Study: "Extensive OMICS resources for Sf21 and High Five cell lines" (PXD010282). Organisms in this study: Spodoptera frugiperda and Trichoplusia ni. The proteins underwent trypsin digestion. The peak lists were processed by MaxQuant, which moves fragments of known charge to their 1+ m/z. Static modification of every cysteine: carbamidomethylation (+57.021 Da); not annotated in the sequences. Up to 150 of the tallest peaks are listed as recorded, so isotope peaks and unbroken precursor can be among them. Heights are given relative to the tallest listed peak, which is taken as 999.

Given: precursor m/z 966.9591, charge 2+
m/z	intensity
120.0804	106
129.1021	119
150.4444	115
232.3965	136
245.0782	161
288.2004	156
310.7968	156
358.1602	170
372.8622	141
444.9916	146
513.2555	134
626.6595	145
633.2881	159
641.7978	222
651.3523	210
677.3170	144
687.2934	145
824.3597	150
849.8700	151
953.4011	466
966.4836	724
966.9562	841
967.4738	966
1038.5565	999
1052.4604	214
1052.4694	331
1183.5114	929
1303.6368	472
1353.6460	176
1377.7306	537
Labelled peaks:
651.3523  y6
1303.6368  y12
687.2934  b6
824.3597  b7
953.4011  b8
1052.4604  b9
1183.5114  b10
641.7978  b11++
677.3170  b12++
129.1021  y1-H2O
849.8700  b15-NH3++
120.0804  Imm-F
Top hit: MFVDHGHEVMVAQSFAK
Certainty: firm, 99%
PTMs: none
Intensity explained: 35%
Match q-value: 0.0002
From protein: Aspartate aminotransferase (LOC113493187, A0A7E5VEX4)
Location: 262-278
Organism: Trichoplusia ni
Observed mass: 1931.904 Da
Order not fixed by the main ion series: M1-H5, Q13-K17